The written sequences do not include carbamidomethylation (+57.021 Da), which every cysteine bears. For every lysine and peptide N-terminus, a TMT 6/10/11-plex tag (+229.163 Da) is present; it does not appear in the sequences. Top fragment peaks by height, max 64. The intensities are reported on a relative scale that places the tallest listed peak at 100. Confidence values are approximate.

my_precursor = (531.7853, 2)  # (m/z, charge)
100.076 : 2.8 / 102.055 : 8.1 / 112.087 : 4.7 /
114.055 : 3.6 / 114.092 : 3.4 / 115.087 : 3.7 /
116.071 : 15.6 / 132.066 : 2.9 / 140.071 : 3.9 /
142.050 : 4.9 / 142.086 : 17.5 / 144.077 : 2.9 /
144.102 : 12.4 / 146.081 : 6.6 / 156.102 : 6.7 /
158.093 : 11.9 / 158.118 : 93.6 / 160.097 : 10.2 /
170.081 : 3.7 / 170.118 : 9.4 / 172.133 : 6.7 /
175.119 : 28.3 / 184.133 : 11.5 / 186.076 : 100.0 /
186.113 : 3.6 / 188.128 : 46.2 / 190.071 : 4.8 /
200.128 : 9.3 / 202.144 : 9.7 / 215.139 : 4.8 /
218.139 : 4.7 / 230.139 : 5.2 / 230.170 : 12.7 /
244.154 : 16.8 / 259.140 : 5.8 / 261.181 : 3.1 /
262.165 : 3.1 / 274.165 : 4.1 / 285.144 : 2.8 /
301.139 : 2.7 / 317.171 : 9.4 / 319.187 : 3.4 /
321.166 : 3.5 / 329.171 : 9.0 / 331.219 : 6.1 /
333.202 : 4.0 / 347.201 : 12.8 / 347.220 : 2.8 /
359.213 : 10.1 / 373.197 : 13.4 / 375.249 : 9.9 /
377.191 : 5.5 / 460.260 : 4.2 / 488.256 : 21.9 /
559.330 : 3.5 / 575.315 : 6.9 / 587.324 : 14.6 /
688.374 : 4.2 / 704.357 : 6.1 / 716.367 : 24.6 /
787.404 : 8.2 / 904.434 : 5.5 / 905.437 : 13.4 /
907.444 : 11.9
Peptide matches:
- EEVEATR | secure, 99%
Chemical formula: C41[13C]4H76N11[15N]O17
Precursor mass error: +0.4 ppm
Matched intensity: 27%
Bond coverage: 6 of 6
Protein: Large ribosomal subunit protein mL37 (Mrpl37, Q921S7)
Protein positions: 243-249
Fragment annotation:
ion	m/z
y(1)	175.119
y(3)	347.201
y(5)	575.315
y(6)	704.357
b(1)	359.213
b(2)	488.256
b(3)	587.324
b(4)	716.367
b(5)	787.404
y(1)-NH3	158.093
y(2)-NH3	259.140
a(1)	331.219
a(2)	460.260
a(3)	559.330
a(4)	688.374
E immonium	102.055
R-NH3 immonium	112.087
whole tag	230.170

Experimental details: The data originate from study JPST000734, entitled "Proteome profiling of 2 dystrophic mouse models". Sampled organism(s): Mus musculus. Sample conditions: strain: C57BL/6 background; material: tibialis anterior muscle; health: mixed: healthy and Duchenne muscular dystrophy models; multiplexed genotypes: wild type, mdx, mdx52 (3 mice each); fraction: IEF fraction 28. The proteins had been digested by trypsin. Instrument: Q Exactive, HCD.